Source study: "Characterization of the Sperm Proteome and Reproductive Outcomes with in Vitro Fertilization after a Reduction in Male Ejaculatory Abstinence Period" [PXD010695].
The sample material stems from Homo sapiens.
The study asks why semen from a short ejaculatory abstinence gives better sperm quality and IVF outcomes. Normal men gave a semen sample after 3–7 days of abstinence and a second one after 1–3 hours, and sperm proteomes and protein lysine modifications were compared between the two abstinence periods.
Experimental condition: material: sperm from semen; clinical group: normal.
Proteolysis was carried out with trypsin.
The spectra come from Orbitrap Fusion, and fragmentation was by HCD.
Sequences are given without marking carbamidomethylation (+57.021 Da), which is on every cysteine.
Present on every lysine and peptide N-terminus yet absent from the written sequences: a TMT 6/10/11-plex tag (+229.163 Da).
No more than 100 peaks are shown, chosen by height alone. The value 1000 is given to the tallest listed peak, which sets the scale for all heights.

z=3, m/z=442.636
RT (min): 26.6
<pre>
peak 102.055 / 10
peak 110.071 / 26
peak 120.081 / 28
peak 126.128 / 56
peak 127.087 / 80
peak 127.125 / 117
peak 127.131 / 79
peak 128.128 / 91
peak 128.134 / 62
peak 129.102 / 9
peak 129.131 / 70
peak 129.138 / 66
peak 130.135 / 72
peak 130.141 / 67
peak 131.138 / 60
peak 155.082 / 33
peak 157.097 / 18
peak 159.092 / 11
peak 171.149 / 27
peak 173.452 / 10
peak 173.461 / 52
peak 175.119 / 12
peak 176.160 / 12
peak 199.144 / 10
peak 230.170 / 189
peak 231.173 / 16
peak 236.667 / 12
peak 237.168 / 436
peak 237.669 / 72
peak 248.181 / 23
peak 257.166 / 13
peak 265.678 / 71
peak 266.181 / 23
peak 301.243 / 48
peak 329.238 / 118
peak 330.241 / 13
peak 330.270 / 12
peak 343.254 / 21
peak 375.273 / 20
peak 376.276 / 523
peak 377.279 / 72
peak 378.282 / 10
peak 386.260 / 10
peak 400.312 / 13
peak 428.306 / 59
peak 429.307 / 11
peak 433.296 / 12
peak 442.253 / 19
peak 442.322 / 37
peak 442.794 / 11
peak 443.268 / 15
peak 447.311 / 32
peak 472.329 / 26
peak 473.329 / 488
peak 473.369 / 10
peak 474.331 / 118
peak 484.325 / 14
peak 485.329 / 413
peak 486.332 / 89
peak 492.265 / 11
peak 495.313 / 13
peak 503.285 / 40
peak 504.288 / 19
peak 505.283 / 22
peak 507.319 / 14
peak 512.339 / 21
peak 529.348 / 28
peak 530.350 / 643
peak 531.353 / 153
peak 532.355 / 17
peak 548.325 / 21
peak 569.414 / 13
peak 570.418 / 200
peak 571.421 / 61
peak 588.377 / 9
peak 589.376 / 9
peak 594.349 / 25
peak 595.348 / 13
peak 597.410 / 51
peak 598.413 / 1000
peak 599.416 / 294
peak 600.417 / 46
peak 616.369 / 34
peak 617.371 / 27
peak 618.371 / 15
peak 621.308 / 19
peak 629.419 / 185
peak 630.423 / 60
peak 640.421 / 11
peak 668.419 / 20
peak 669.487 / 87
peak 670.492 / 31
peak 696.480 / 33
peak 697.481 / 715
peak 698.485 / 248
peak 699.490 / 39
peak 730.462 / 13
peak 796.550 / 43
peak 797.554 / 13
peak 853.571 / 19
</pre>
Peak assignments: 126.128 tag reporter, 127.087 int. GP-CO, 127.125 tag reporter, 127.131 tag reporter, 128.128 tag reporter, 128.134 tag reporter, 129.102 int. VG-CO, 129.131 tag reporter, 129.138 tag reporter, 130.135 tag reporter, 130.141 tag reporter, 131.138 tag reporter, 155.082 int. GP, 157.097 int. VG, 171.149 int. VV-CO, 199.144 int. VV, 230.170 cleaved tag, 231.173 cleaved tag+i, 237.168 y2²⁺, 237.669 y2²⁺+i, 257.166 y3-NH3²⁺, 265.678 y3²⁺, 266.181 y3²⁺+i, 301.243 a1, 329.238 b1, 330.241 b1+i, 376.276 y1, 377.279 y1+i, 378.282 y1+2i, 400.312 a2, 428.306 b2, 429.307 b2+i, 473.329 y2, 474.331 y2+i, 485.329 b3, 486.332 b3+i, 512.339 y3-H2O, 530.350 y3, 531.353 y3+i, 532.355 y3+2i, 570.418 a4, 571.421 a4+i, 598.413 b4, 599.416 b4+i, 600.417 b4+2i, 629.419 y4, 630.423 y4+i, 669.487 a5, 670.492 a5+i, 697.481 b5, 698.485 b5+i, 699.490 b5+2i, 796.550 b6, 797.554 b6+i, 853.571 b7
Match: VVGLVVGPK - very strong
Formula: C57[13C]8H114N12[15N]2O14; Calculated monoisotopic mass: 1324.8848 Da; Matched intensity: 89%; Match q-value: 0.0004; Precursor neutral mass: 1324.886 Da